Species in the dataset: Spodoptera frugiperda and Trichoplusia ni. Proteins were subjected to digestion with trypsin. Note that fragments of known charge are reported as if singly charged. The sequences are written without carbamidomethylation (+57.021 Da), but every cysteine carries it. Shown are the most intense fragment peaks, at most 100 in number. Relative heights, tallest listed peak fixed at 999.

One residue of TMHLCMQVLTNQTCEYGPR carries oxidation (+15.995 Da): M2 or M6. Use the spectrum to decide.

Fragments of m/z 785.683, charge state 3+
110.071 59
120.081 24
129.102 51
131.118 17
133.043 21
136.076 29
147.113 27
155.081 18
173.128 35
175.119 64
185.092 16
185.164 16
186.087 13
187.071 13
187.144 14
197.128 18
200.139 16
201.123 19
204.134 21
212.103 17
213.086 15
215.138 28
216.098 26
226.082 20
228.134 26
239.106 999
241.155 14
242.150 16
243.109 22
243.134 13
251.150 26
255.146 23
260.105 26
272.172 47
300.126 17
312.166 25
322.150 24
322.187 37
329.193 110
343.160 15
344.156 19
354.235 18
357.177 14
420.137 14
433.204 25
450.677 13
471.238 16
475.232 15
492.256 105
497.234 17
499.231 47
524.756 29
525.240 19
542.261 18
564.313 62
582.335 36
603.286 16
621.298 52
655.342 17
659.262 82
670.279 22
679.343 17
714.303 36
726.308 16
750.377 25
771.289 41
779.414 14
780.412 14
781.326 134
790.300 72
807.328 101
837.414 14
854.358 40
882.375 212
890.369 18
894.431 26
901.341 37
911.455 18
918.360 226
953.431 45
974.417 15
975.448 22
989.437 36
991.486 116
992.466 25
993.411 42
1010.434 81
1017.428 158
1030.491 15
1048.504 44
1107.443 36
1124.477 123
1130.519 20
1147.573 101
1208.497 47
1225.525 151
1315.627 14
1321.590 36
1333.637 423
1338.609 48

The site is M2: TM[Oxidation]HLCMQVLTNQTCEYGPR. The ions b4 at 499.231 and b5 at 659.262 fit M2 and not M6.

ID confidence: 99%
Explained peaks: {"immonium H": 110.071, "immonium C(cam)": 133.043, "immonium Y": 136.076, "y1": 175.119, "b2-CH4SO": 185.092, "y2-NH3": 255.146, "y2": 272.172, "y3-NH3": 312.166, "b3-CH4SO": 322.150, "y3": 329.193, "internal-TNQ": 344.156, "internal-CMQ": 420.137, "b7-H2O++": 450.677, "a4": 471.238, "y4-NH3": 475.232, "y4": 492.256, "b4": 499.231, "y5-H2O": 603.286, "y5": 621.298, "b5": 659.262, "b6-CH4SO": 726.308, "y6": 781.326, "b6": 790.300, "b7-CH4SO": 854.358, "y7": 882.375, "a7": 890.369, "b7-NH3": 901.341, "b7": 918.360, "b8-CH4SO": 953.431, "a8": 989.437, "y8-NH3": 993.411, "y8": 1010.434, "b8": 1017.428, "y9-NH3": 1107.443, "y9": 1124.477, "b9": 1130.519, "y10-NH3": 1208.497, "y10": 1225.525, "y11-NH3": 1321.590, "y11": 1338.609}